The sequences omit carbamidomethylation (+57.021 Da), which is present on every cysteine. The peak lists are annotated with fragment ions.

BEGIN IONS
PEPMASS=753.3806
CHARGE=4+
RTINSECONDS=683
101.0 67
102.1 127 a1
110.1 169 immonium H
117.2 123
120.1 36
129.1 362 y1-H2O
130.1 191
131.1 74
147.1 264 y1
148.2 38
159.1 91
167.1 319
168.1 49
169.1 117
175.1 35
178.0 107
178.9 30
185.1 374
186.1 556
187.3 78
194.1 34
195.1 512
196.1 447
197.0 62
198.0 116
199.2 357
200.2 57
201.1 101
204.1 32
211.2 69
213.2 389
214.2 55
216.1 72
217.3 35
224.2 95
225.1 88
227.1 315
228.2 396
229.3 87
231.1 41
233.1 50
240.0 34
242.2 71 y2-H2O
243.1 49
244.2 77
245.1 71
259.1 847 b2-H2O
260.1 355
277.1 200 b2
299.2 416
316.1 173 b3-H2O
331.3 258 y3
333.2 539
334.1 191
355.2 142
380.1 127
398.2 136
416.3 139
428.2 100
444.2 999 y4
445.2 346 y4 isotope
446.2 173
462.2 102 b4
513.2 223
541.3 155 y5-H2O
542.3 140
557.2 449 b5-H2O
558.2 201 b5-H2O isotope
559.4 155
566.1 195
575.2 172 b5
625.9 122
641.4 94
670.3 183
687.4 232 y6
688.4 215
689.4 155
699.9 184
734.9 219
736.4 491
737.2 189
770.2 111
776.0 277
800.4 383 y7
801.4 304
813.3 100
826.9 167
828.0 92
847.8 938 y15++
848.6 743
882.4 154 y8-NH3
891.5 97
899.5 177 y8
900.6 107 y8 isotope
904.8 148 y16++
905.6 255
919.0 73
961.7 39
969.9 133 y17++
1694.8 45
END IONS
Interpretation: EM[Oxidation]GQLIVQSAEDPEKSESHVIQDIALK
Reliability: 99%
Lower-ranked matches: none found
Calculated mass: 3009.4965 Da
Matched intensity: 35%
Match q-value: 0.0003
Measured neutral mass: 3009.493 Da
Residues the ladder does not order: E1-M2, G3-Q4, I6-A10, P13-H19, Q22-D23, A25-L26

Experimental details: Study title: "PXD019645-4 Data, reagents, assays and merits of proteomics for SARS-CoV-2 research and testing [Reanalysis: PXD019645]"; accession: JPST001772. enzyme=trypsin. The instrument in this experiment was Orbitrap Fusion Lumos. MS2 resolution: low (0.5 m/z tolerance).